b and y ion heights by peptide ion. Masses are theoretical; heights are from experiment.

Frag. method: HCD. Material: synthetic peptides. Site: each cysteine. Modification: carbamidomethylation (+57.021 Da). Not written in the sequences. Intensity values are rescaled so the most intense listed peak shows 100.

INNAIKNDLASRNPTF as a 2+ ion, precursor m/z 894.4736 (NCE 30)
<peaks>
  228.134 -- 32 (b2)
  342.177 -- 40 (b3)
  364.187 -- 24 (y3)
  413.214 -- 100 (b4)
  478.230 -- 4 (y4)
  526.298 -- 16 (b5)
  631.828 -- 16 (y11 2+)
  634.331 -- 8 (y5)
  655.862 -- 4 (b12 2+)
  688.370 -- 8 (y12 2+)
  712.884 -- 20 (b13 2+)
  721.363 -- 28 (y6)
  723.889 -- 8 (y13 2+)
  761.410 -- 8 (b14 2+)
  768.436 -- 8 (b7)
  780.910 -- 24 (y14 2+)
  792.400 -- 28 (y7)
  811.934 -- 20 (b15 2+)
  837.932 -- 28 (y15 2+)
  883.463 -- 12 (b8)
  905.484 -- 36 (y8)
  996.547 -- 4 (b9)
  1020.511 -- 24 (y9)
  1134.554 -- 72 (y10)
  1262.649 -- 84 (y11)
  1375.733 -- 28 (y12)
  1424.760 -- 8 (b13)
  1446.770 -- 8 (y13)
</peaks>

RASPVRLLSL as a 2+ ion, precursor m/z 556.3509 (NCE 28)
<peaks>
  132.102 -- 20 (y1)
  219.134 -- 93 (y2)
  228.146 -- 17 (b2)
  315.178 -- 18 (b3)
  334.204 -- 51 (b6 2+)
  390.746 -- 22 (b7 2+)
  447.288 -- 44 (b8 2+)
  490.804 -- 83 (b9 2+)
  511.299 -- 26 (b5)
  884.556 -- 54 (y8)
  955.594 -- 100 (y9)
</peaks>

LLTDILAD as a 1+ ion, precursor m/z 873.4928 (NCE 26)
<peaks>
  227.175 -- 22 (b2)
  318.166 -- 6 (y3)
  328.223 -- 7 (b3)
  443.250 -- 100 (b4)
  556.334 -- 91 (b5)
  669.418 -- 37 (b6)
  740.455 -- 16 (b7)
</peaks>

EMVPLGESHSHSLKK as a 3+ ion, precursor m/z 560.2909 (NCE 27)
<peaks>
  147.113 -- 1 (y1)
  261.090 -- 13 (b2)
  360.159 -- 2 (b3)
  462.257 -- 1 (y8 2+)
  555.289 -- 13 (y10 2+)
  611.831 -- 8 (y11 2+)
  660.357 -- 100 (y12 2+)
  699.415 -- 1 (y6)
  709.891 -- 14 (y13 2+)
  923.506 -- 1 (y8)
  1109.570 -- 2 (y10)
</peaks>

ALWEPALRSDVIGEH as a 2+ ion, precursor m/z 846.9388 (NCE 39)
<peaks>
  156.077 -- 100 (y1)
  185.128 -- 8 (b2)
  285.119 -- 5 (y2)
  342.141 -- 19 (y3)
  371.208 -- 7 (b3)
  455.225 -- 8 (y4)
  500.250 -- 4 (b4)
  554.293 -- 3 (y5)
  597.303 -- 5 (b5)
  756.352 -- 1 (y7)
  912.453 -- 2 (y8)
  937.525 -- 2 (b8)
  1025.537 -- 1 (y9)
  1096.575 -- 2 (y10)
  1139.584 -- 27 (b10)
  1193.627 -- 27 (y11)
  1238.653 -- 4 (b11)
  1322.670 -- 5 (y12)
  1408.758 -- 2 (b13)
  1508.749 -- 2 (y13)
  1537.801 -- 4 (b14)
</peaks>

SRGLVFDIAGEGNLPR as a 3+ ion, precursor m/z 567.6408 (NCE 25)
<peaks>
  175.119 -- 1 (y1)
  272.172 -- 19 (y2)
  343.185 -- 2 (y6 2+)
  371.696 -- 5 (y7 2+)
  385.256 -- 5 (y3)
  388.208 -- 20 (b7 2+)
  407.214 -- 11 (y8 2+)
  414.246 -- 2 (b4)
  444.751 -- 17 (b8 2+)
  463.756 -- 3 (y9 2+)
  480.269 -- 10 (b9 2+)
  499.299 -- 7 (y4)
  508.780 -- 4 (b10 2+)
  513.314 -- 11 (b5)
  556.320 -- 43 (y5)
  573.301 -- 3 (b11 2+)
  658.833 -- 2 (b13 2+)
  660.383 -- 6 (b6)
  685.363 -- 15 (y6)
  715.375 -- 5 (b14 2+)
  742.384 -- 100 (y7)
  775.410 -- 82 (b7)
  813.421 -- 47 (y8)
  888.494 -- 32 (b8)
  926.505 -- 2 (y9)
  959.531 -- 14 (b9)
  1016.552 -- 6 (b10)
  1041.532 -- 2 (y10)
</peaks>

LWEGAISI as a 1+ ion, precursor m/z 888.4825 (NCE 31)
<peaks>
  132.102 -- 3 (y1)
  219.134 -- 24 (y2)
  300.171 -- 80 (b2)
  332.218 -- 8 (y3)
  429.213 -- 18 (b3)
  486.235 -- 20 (b4)
  557.272 -- 100 (b5)
  589.319 -- 5 (y6)
  670.356 -- 27 (b6)
  757.388 -- 8 (b7)
</peaks>

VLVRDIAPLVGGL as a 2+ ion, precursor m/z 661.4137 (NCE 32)
<peaks>
  132.102 -- 24 (y1)
  189.123 -- 19 (y2)
  213.160 -- 8 (b2)
  246.145 -- 19 (y3)
  345.213 -- 18 (y4)
  384.242 -- 5 (b7 2+)
  432.769 -- 48 (b8 2+)
  489.311 -- 5 (b9 2+)
  555.350 -- 22 (y6)
  567.356 -- 4 (b11 2+)
  583.356 -- 5 (b5)
  696.440 -- 10 (b6)
  739.471 -- 13 (y8)
  767.477 -- 98 (b7)
  864.530 -- 4 (b8)
  977.614 -- 100 (b9)
  1076.683 -- 35 (b10)
  1109.668 -- 4 (y11)
  1133.704 -- 15 (b11)
  1190.726 -- 7 (b12)
</peaks>

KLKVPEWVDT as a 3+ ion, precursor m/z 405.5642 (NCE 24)
<peaks>
  120.066 -- 100 (y1)
  235.092 -- 17 (y2)
  242.186 -- 13 (b2)
  348.226 -- 6 (b6 2+)
  370.281 -- 6 (b3)
  441.266 -- 43 (b7 2+)
  469.350 -- 20 (b4)
  490.800 -- 36 (b8 2+)
  548.313 -- 68 (b9 2+)
  695.445 -- 10 (b6)
  881.524 -- 15 (b7)
</peaks>

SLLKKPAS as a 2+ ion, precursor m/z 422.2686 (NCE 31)
<peaks>
  106.050 -- 9 (y1)
  177.087 -- 4 (y2)
  201.123 -- 95 (b2)
  274.140 -- 100 (y3)
  314.207 -- 9 (b3)
  322.211 -- 46 (y6 2+)
  378.753 -- 35 (y7 2+)
  402.235 -- 73 (y4)
  530.330 -- 73 (y5)
  570.397 -- 6 (b5)
  643.414 -- 86 (y6)
</peaks>

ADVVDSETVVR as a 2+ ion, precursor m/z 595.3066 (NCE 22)
<peaks>
  175.119 -- 7 (y1)
  187.071 -- 7 (b2)
  274.187 -- 6 (y2)
  286.140 -- 60 (b3)
  373.256 -- 4 (y3)
  385.208 -- 23 (b4)
  452.740 -- 5 (y8 2+)
  474.303 -- 9 (y4)
  500.235 -- 8 (b5)
  502.275 -- 19 (y9 2+)
  559.788 -- 2 (y10 2+)
  587.267 -- 3 (b6)
  603.346 -- 9 (y5)
  690.378 -- 25 (y6)
  716.310 -- 2 (b7)
  805.405 -- 100 (y7)
  817.357 -- 2 (b8)
  904.473 -- 60 (y8)
  916.426 -- 2 (b9)
  1003.542 -- 7 (y9)
  1015.494 -- 2 (b10)
</peaks>

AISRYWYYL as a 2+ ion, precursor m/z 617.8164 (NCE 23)
<peaks>
  132.102 -- 14 (y1)
  185.128 -- 4 (b2)
  295.165 -- 44 (y2)
  296.166 -- 5 (b5 2+)
  389.206 -- 2 (b6 2+)
  428.262 -- 2 (b4)
  458.229 -- 5 (y3)
  470.737 -- 11 (b7 2+)
  552.269 -- 11 (b8 2+)
  591.325 -- 4 (b5)
  777.404 -- 21 (b6)
  940.468 -- 100 (b7)
  1050.504 -- 19 (y7)
  1103.531 -- 32 (b8)
</peaks>

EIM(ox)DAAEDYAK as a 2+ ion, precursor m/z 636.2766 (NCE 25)
<peaks>
  147.113 -- 11 (y1)
  218.150 -- 14 (y2)
  243.134 -- 13 (b2)
  381.213 -- 12 (y3)
  390.169 -- 6 (b3)
  496.240 -- 22 (y4)
  505.196 -- 2 (b4)
  515.213 -- 77 (y9 2+)
  571.755 -- 8 (y10 2+)
  576.233 -- 5 (b5)
  625.283 -- 52 (y5)
  647.271 -- 3 (b6)
  696.320 -- 100 (y6)
  767.357 -- 37 (y7)
  882.384 -- 83 (y8)
  1029.419 -- 45 (y9)
</peaks>

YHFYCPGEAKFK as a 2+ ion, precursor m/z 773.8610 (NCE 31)
<peaks>
  147.113 -- 4 (y1)
  294.181 -- 13 (y2)
  301.130 -- 100 (b2)
  422.276 -- 5 (y3)
  448.198 -- 40 (b3)
  493.313 -- 9 (y4)
  611.261 -- 6 (b4)
  623.800 -- 1 (y10 2+)
  679.377 -- 2 (y6)
  692.329 -- 22 (y11 2+)
  700.808 -- 2 (b11 2+)
  771.292 -- 9 (b5)
  776.430 -- 29 (y7)
  936.461 -- 14 (y8)
  1054.409 -- 4 (b8)
  1099.524 -- 23 (y9)
  1125.446 -- 5 (b9)
  1246.593 -- 42 (y10)
  1253.541 -- 2 (b10)
</peaks>